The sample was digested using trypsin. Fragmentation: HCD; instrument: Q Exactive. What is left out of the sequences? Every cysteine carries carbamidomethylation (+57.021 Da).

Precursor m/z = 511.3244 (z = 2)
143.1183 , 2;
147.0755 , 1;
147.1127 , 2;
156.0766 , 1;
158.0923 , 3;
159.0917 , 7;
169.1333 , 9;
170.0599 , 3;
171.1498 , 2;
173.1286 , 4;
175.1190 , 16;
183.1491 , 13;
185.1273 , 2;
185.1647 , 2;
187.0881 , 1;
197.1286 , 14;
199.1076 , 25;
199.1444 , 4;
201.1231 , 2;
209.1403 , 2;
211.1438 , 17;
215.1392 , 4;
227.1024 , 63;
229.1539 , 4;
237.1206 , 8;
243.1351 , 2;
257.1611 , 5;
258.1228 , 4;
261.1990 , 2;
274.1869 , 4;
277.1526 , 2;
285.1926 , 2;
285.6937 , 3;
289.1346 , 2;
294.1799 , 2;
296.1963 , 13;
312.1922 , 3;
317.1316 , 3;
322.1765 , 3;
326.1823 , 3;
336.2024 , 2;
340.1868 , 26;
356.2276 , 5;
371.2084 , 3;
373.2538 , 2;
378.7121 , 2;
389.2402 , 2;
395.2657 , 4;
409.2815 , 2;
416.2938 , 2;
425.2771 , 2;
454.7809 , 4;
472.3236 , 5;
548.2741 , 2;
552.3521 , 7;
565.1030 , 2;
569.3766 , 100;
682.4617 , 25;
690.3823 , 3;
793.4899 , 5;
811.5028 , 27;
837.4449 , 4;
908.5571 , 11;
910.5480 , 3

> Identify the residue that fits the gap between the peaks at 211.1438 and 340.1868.
For a gap of 129.0430, the match is glutamate (E), with residue mass 129.0426.

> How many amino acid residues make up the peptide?
The peptide is 9 residues long.

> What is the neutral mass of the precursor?
1020.634 Da, the result of (m/z minus 1.00728) times 2.

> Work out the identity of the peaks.
569.3766 (y5); 227.1024 (PE internal); 811.5028 (y7); 340.1868 (b3); 682.4617 (y6); 199.1076 (PE-CO internal); 211.1438 (b2); 175.1190 (y1); 197.1286 (PV internal); 296.1963 (PVV internal); 183.1491 (a2); 908.5571 (y8); 169.1333 (PV-CO internal); 552.3521 (y5-NH3); 257.1611 (y2-NH3); 356.2276 (y3-NH3); 793.4899 (y7-H2O); 472.3236 (y4); 454.7809 (y8++); 274.1869 (y2); 215.1392 (EI-CO internal); 395.2657 (PVVV internal); 199.1444 (VV internal); 158.0923 (y1-NH3); 312.1922 (a3); 322.1765 (b3-H2O); 373.2538 (y3); 285.1926 (y5++); 243.1351 (EI internal); 171.1498 (VV-CO internal); 409.2815 (IPVV internal)

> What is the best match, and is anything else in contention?
* LPEIPVVVR [0.99]